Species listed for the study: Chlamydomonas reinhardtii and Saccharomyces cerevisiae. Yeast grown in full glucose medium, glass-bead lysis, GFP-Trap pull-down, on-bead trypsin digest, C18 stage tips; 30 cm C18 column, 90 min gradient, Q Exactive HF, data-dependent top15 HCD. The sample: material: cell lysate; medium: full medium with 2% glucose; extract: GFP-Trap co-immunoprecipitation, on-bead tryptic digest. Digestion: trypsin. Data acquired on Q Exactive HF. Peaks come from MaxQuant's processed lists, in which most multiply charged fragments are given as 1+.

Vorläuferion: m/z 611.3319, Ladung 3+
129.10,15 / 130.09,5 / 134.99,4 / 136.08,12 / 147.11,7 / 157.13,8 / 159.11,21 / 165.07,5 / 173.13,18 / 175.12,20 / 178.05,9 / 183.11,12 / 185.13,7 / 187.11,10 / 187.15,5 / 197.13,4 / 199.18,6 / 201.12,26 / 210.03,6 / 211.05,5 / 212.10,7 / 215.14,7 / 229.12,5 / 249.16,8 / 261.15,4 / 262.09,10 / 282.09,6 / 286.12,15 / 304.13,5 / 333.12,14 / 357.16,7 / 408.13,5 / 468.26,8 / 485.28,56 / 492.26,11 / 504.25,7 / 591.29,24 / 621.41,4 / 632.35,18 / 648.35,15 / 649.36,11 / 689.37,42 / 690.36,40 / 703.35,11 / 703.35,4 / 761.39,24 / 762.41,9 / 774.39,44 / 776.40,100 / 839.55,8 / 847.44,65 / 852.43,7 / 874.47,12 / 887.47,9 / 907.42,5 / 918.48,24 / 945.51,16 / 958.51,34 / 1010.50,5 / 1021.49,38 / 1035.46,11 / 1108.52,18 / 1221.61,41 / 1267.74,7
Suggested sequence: HSGPLPNALALAVSNGASR
Confidence in the match: 99%
Mods: none; Precursor error: +2.1 ppm; Cleavages seen: 10 of 18; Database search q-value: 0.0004; From protein: RNA-binding protein MRN1 (MRN1, Q08925); Residues: 504-522; Taxon: Saccharomyces cerevisiae; Observed mass: 1830.974 Da
Peaks accounted for: 175.12 (y1), 492.26 (b5), 504.25 (y5), 591.29 (y6), 690.36 (y7), 703.35 (b7), 761.39 (y8), 774.39 (b8), 874.47 (y9), 887.47 (b9), 945.51 (y10), 958.51 (b10)